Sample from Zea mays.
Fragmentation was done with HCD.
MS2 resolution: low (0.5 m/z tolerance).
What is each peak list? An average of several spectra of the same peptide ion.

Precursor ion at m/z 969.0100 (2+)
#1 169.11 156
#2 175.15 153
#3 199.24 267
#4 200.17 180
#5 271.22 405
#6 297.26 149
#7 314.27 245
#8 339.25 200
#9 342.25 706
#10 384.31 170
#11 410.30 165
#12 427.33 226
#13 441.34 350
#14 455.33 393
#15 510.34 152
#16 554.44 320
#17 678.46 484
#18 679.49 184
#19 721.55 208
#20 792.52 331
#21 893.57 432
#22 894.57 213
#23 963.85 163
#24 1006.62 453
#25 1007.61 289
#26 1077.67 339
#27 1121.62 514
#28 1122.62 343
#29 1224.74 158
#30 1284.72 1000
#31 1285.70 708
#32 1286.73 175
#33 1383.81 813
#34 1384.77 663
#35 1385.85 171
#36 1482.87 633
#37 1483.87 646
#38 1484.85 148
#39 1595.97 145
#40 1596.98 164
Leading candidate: GAAAAIVVYDITNPASFTR [confident]
Modified residues: none | Formula: C87H137N23O27 | Matched intensity: 79% | Backbone bonds with an ion: 13 of 18
Explained peaks: y1 175.15 | b3 200.17 | b4 271.22 | a5 314.27 | b5 342.25 | a6 427.33 | b6 455.33 | y4 510.34 | b7 554.44 | y6 678.46 | y6 M+1 679.49 | y7 792.52 | y8 893.57 | y8 M+1 894.57 | y9 1006.62 | y9 M+1 1007.61 | y10 1121.62 | y10 M+1 1122.62 | y11 1284.72 | y11 M+1 1285.70 | y12 1383.81 | y12 M+1 1384.77 | y13 1482.87 | y13 M+1 1483.87 | y14 1595.97 | y14 M+1 1596.98